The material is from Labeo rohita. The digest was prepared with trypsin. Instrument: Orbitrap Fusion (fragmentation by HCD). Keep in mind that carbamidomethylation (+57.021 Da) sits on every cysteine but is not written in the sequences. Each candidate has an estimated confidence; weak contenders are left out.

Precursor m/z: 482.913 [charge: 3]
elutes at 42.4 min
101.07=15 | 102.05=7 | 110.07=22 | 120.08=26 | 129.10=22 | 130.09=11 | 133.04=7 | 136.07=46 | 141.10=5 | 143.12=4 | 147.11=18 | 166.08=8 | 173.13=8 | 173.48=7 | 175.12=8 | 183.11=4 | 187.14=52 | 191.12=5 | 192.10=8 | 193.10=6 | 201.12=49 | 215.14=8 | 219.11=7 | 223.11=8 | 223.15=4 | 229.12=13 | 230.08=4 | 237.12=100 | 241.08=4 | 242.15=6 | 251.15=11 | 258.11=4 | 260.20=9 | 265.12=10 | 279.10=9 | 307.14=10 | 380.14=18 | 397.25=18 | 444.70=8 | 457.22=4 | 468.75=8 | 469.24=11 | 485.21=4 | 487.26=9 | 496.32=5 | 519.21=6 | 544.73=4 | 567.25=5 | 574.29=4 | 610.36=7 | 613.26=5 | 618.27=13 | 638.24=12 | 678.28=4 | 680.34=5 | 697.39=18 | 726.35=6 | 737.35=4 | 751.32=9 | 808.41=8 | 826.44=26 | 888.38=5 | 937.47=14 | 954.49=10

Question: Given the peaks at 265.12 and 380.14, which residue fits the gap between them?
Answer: The difference is 115.02, which corresponds to aspartate (D), residue mass 115.03.

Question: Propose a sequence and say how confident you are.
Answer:
1. TYDLQESNVHLK (confidence 0.99)

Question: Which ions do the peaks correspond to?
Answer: 101.07 is immonium Q, 102.05 is immonium E, 110.07 is immonium H, 129.10 is y1-H2O, 130.09 is y1-NH3, 136.07 is immonium Y, 147.11 is y1, 201.12 is DL-CO internal, 223.15 is HL-CO internal, 229.12 is DL internal, 237.12 is a2, 242.15 is LQ internal, 251.15 is HL internal, 258.11 is QE internal, 260.20 is y2, 265.12 is b2, 279.10 is YD internal, 380.14 is b3, 397.25 is y3, 468.75 is y8-H2O++, 469.24 is y8-NH3++, 496.32 is y4, 610.36 is y5, 697.39 is y6, 826.44 is y7, 937.47 is y8-NH3, 954.49 is y8

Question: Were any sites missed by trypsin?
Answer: Missed cleavages: none.

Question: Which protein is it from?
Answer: Septin-8-A (H4Q32_018968, A0ABQ8LJZ6), residues 90 to 101 (not unique: other genes encoding it, 1).

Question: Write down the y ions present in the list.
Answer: y1, y2, y3, y4, y5, y6, y7 and y8.

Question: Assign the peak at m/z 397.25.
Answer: m/z 397.25 is assigned as y3, that is, the last 3 residues (HLK), charge 1+.